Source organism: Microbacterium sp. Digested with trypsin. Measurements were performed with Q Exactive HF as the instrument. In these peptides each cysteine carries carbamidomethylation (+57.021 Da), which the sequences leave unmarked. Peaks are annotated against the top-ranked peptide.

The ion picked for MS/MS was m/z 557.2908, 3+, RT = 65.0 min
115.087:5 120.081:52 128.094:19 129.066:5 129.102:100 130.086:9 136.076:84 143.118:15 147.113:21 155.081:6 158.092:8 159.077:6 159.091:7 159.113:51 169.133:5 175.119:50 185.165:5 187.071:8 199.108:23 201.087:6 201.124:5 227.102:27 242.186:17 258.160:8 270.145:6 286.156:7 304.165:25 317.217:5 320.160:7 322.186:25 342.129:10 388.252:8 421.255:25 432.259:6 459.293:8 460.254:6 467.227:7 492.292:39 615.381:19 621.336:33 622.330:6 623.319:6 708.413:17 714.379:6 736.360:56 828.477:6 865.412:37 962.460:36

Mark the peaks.
y1 +R at 175.119; y2 +F at 322.186; y3 +V at 421.255; y4 +A at 492.292; y5 +E at 621.336; y6 +D at 736.360; y7 +E at 865.412; y8 +P at 962.460; b2 +LK at 242.186; b6 at 708.413; y1-NH3 at 158.092; internal PE-CO at 199.108; internal EA at 201.087; internal PE at 227.102; internal FGV at 304.165; internal GVY at 320.160; internal PED at 342.129; internal KFGV at 432.259; internal FGVY at 467.227; imm F at 120.081; imm Y at 136.076

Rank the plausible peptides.
LKFGVYPEDEAVFR, probability 0.99

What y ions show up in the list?
y1, y2, y3, y4, y5, y6, y7 and y8.

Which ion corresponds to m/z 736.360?
The signal at m/z 736.360 is annotated y6: the last 6 residues (DEAVFR), charge 1+.

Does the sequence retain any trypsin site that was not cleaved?
Missed cleavage count: 1; located after K2.